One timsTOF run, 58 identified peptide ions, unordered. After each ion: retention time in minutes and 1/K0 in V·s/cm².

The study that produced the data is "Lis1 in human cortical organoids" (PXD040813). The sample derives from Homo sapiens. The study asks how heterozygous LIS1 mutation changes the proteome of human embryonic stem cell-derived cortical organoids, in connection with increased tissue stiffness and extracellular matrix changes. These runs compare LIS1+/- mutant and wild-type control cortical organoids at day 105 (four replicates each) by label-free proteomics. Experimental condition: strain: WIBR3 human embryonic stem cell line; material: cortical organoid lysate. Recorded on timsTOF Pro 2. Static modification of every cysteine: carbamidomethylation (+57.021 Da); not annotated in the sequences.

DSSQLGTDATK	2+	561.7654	9.8	0.838
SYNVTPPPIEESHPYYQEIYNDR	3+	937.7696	55.2	0.948
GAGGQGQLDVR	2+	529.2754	12.0	0.814
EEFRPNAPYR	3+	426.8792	20.5	0.779
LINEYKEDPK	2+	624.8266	13.0	0.903
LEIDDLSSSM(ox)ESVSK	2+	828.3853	43.6	1.000
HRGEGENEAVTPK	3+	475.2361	4.0	0.773
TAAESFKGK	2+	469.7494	2.3	0.780
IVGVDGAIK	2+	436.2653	10.6	0.788
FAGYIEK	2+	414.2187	20.8	0.739
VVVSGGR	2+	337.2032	0.8	0.672
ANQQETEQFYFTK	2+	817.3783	38.2	1.017
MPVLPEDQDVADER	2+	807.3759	44.6	0.984
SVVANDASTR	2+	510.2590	7.0	0.803
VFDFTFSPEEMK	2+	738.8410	67.1	0.981
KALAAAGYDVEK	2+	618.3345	17.6	0.918
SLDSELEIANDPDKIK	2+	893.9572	47.4	1.099
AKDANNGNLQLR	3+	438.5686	9.5	0.732
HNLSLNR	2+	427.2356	7.4	0.747
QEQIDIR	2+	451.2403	17.0	0.792
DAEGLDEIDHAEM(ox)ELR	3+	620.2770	53.4	0.807
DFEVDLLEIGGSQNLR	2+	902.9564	78.9	1.054
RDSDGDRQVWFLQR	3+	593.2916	35.3	0.782
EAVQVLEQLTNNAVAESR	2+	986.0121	67.1	1.095
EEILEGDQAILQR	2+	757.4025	49.9	0.982
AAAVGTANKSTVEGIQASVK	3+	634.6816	28.8	0.894
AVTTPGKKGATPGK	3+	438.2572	3.5	0.727
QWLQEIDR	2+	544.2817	42.0	0.843
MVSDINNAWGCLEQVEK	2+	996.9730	62.5	1.112
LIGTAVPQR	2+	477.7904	23.0	0.783
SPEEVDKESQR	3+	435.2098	3.9	0.692
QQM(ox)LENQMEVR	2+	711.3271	23.1	0.930
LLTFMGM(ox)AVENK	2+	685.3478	51.9	0.945
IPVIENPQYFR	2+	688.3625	53.2	0.940
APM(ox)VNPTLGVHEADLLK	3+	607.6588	50.8	0.894
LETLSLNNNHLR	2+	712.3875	33.5	0.987
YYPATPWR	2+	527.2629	38.6	0.811
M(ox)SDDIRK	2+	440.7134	8.8	0.742
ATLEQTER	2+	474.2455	6.7	0.786
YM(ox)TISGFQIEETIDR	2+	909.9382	59.7	1.069
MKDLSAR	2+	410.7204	3.9	0.740
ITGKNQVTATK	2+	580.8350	3.9	0.866
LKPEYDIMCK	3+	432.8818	31.0	0.678
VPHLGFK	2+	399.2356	6.8	0.725
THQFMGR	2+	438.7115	5.1	0.743
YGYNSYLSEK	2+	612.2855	31.6	0.879
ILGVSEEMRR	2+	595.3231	22.6	0.876
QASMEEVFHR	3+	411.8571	26.6	0.693
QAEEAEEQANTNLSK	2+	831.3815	15.0	0.984
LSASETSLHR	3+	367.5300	11.5	0.674
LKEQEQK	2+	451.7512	5.8	0.769
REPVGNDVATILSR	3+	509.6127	43.0	0.719
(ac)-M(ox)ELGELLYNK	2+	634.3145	67.9	0.914
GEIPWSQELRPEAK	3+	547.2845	44.3	0.798
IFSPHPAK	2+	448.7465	9.2	0.780
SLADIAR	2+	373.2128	22.6	0.713
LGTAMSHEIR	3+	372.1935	15.2	0.694
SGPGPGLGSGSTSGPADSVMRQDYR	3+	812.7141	40.5	0.899